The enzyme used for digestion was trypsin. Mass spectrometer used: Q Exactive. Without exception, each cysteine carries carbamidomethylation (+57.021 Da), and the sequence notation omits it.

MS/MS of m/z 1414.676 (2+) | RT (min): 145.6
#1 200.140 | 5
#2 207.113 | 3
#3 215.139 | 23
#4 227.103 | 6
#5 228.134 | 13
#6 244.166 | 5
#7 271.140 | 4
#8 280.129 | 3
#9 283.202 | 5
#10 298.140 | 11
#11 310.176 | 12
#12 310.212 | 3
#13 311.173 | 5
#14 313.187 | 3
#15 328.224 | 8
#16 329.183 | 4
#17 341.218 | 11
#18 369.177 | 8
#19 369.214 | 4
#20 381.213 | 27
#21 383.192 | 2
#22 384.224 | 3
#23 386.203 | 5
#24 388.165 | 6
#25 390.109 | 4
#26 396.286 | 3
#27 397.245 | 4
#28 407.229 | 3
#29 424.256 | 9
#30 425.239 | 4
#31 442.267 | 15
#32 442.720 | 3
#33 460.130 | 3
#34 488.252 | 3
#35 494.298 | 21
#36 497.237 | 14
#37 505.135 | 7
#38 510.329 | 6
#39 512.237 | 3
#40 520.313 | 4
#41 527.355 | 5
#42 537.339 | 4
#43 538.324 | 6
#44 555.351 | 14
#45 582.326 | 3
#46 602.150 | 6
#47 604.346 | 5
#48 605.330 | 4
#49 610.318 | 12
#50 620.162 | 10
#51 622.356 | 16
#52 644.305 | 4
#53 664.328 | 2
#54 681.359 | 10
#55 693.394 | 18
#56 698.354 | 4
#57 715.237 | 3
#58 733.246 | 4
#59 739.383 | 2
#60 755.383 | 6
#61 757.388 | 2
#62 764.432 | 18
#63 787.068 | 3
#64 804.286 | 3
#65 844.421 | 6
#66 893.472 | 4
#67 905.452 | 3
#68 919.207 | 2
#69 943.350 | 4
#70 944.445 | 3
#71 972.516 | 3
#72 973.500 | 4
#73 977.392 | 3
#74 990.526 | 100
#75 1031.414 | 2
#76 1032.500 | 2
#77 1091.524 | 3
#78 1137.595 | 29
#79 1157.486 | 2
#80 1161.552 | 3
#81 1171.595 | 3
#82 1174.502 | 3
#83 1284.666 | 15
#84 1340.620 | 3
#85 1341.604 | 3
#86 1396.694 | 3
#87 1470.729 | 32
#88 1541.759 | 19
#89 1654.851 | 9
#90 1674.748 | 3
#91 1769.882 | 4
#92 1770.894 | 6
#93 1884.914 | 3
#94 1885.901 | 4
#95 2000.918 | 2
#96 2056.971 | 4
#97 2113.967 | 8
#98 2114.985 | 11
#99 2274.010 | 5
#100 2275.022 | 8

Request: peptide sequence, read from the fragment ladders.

The uncharged mass of the precursor at m/z 1414.676 (2+) is 2827.337 Da.

y series | from C-terminus | start H2O + H+ (19.018):
y2 310.176: +291.158 = a mass that would fit K + Y
y3 381.213: +71.037 = A
y4 494.298: +113.085 = L/I
y5 622.356: +128.058 = Q
y6 693.394: +71.038 = A
y7 764.432: +71.038 = A
y8 893.472: +129.040 = E
y9 990.526: +97.054 = P
y10 1137.595: +147.069 = F
y11 1284.666: +147.071 = F
y(n) 1470.729: +186.063 = a mass that would fit W, or A + D, or E + G
y(n) 1541.759: +71.030 = A
y(n) 1654.851: +113.092 = L/I
y(n) 1769.882: +115.031 = D
y(n) 1884.914: +115.032 = D
y(n) 2113.967: +229.053 = a mass that would fit D + N
y(n) 2274.010: +160.043 = C(+57.02)
MH+ exceeds the last y ion by 554.33, corresponding to an unresolved gap

Here is the b series, read from the N-terminus and starting from a proton (1.007):
b2 215.139: +214.132 = a mass that would fit L/I + T
b3 328.224: +113.085 = L/I
b4 442.267: +114.043 = N
b5 555.351: +113.084 = L/I
b(n) 944.445: +389.094 = an unresolved gap
b(n) 1174.502: +230.057 = maybe D + D

The steps fix <gap 214.132>LNLC<gap 229.053>DDLA<gap 186.063>FFPEAAQLA<gap 291.158>, where a mass stands for residues that they leave open. Read L as L or I.

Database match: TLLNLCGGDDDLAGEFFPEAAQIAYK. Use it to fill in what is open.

- TL: calculated 214.132, observed 214.132
- GGD: calculated 229.070, observed 229.053
- GE: calculated 186.064, observed 186.063
- YK: calculated 291.158, observed 291.158
Whole peptide: calculated 2827.337 Da, measured 2827.337.

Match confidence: secure
Interpreted peaks:
y2+	310.176
y3+	381.213
y4+	494.298
y5+	622.356
y6+	693.394
y7+	764.432
y8+	893.472
y9+	990.526
y10+	1137.595
y11+	1284.666
y13+	1470.729
y14+	1541.759
y15+	1654.851
y16+	1769.882
y17+	1884.914
y20+	2113.967
y21+	2274.010
b2+	215.139
b3+	328.224
b4+	442.267
b5+	555.351
b9+	944.445
b11+	1174.502
y5-NH3+	605.330
y9-H2O+	972.516
y9-NH3+	973.500
b3-H2O+	310.212
b4-H2O+	424.256
b4-NH3+	425.239
b5-H2O+	537.339
b5-NH3+	538.324
b6-NH3+	698.354
b7-NH3+	755.383
b11-NH3+	1157.486
b13-H2O+	1340.620
b13-NH3+	1341.604
b16-NH3+	1674.748
a5+	527.355
int(LN-CO)	200.140
int(PE)	227.103
int(LN)	228.134
int(AAQ)	271.140
int(PEA-H2O)	280.129
int(PEA)	298.140
int(AQI)	313.187
int(LLN)	341.218
int(PEAA)	369.177
int(AAQI)	384.224
int(NLC)	388.165
int(CGGD)	390.109
int(PEAAQ)	497.237
int(PEAAQI)	610.318
y16+ isotope	1770.894
y20+ isotope	2114.985
y21+ isotope	2275.022